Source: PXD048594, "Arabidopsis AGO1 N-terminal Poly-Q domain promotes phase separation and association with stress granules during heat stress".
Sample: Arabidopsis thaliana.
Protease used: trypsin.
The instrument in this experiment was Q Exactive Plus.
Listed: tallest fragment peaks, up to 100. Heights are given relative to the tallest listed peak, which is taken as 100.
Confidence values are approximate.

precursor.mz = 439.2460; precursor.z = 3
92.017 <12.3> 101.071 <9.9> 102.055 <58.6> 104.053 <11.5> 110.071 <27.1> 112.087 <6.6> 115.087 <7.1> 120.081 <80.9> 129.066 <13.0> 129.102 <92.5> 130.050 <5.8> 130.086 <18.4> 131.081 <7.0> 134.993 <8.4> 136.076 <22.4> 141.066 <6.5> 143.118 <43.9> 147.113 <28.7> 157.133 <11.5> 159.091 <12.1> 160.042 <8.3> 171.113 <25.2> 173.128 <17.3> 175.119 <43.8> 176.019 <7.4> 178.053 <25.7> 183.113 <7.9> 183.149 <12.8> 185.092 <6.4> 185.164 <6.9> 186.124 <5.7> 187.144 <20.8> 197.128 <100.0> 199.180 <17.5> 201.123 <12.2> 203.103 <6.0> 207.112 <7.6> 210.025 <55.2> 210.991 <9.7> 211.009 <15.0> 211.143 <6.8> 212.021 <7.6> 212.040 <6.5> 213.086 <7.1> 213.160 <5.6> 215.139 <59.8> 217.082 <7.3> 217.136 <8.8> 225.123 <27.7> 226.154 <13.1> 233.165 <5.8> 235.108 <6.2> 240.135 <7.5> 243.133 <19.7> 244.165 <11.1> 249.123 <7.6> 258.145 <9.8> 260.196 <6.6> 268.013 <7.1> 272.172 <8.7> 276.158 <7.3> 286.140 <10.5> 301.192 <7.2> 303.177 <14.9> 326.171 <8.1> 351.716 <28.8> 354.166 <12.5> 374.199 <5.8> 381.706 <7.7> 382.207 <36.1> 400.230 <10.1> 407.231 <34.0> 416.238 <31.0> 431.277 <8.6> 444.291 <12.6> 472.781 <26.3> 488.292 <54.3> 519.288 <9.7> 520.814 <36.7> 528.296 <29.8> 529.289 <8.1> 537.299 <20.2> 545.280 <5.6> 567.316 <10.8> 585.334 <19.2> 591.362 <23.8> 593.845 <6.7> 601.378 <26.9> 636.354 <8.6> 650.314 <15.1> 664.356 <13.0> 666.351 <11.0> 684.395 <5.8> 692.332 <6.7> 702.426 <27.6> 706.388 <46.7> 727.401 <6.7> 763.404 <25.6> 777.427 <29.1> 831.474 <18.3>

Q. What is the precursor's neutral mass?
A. (m/z − 1.00728) × 3 = 1314.716 Da.

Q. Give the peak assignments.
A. imm. Q (101.071) | a_1 (102.055) | imm. R-17 (112.087) | y_1 (175.119) | a_2 (215.139) | b_2-18 (225.123) | b_2 (243.133) | y_5^2+ (301.192) | y_2 (303.177) | y_6^2+ (351.716) | b_3-18 (354.166) | y_7-18^2+ (407.231) | y_7^2+ (416.238) | y_3 (431.277) | y_8^2+ (472.781) | y_4 (488.292) | y_9-18^2+ (528.296) | y_9^2+ (537.299) | y_10-17^2+ (585.334) | y_10^2+ (593.845) | y_5 (601.378) | y_6 (702.426) | y_7 (831.474)

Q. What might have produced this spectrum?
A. ELELETLGKQR
Certainty: near certain

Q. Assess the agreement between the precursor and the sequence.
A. The calculated m/z is 439.2454, so the error is +1.4 ppm.